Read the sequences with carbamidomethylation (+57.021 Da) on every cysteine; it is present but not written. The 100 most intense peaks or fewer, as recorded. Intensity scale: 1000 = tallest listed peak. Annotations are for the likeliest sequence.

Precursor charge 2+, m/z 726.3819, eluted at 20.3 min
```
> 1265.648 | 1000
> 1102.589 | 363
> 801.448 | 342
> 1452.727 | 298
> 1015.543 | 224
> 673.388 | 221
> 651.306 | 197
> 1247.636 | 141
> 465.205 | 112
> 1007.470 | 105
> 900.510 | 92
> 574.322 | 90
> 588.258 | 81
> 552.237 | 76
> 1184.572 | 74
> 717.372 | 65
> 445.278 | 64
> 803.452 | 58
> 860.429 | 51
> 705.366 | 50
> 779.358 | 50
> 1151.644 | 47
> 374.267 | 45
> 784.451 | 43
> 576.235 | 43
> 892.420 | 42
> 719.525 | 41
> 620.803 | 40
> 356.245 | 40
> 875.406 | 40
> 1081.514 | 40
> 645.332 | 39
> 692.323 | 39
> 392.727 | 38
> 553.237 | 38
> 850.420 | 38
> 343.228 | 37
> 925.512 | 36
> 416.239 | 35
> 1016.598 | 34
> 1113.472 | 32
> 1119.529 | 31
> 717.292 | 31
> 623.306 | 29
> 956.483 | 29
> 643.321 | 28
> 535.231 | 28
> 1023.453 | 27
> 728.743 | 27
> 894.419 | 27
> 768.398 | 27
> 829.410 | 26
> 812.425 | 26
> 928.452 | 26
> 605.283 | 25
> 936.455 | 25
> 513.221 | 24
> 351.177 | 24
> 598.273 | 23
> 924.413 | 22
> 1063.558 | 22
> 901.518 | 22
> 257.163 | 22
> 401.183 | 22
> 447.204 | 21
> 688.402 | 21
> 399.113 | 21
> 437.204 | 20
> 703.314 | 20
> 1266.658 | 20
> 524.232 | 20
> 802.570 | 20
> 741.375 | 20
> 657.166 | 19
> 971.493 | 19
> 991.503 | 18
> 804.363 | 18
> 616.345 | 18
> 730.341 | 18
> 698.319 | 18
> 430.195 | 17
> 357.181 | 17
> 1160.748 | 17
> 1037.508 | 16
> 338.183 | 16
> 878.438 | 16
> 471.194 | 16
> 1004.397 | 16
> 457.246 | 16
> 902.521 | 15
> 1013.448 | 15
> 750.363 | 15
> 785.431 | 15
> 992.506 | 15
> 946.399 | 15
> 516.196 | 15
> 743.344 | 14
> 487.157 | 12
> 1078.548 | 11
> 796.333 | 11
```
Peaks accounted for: 445.278 y4 | 574.322 y5 | 673.388 y6 | 801.448 y7 | 900.510 y8 | 1015.543 y9 | 1102.589 y10 | 1265.648 y11 | 437.204 b4 | 552.237 b5 | 651.306 b6 | 779.358 b7 | 878.438 b8 | 1007.470 b9 | 257.163 y2-H2O | 1247.636 y11-H2O | 860.429 b8-H2O | 623.306 a6 | 717.372 prec-H2O^2+ | 430.195 internal SDVQ | 553.237 b5 iso1 | 901.518 y8 iso1 | 902.521 y8 iso2 | 1266.658 y11 iso1
Proposed peptide: SVYSDVQVEAVQK
How sure: highly likely
Other contenders: -
Theoretical neutral mass: 1450.7304 Da
Bond coverage: 8 of 12
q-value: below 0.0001
Order not shown by the fragments: S1-V2, A10-K13

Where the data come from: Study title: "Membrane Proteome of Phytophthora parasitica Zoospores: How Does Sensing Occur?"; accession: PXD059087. In terms of species, the sample is from Phytophthora nicotianae. Experimental condition: material: zoospore flagella membrane fraction; time: zoospore stage; medium: V8 liquid medium, then 2% water agar for 7 days, zoospores released in water; extract: membrane-enriched (Mem-PER), SDS-PAGE gel band in-gel tryptic digest. Digestion enzyme: trypsin. Data were collected on timsTOF Pro.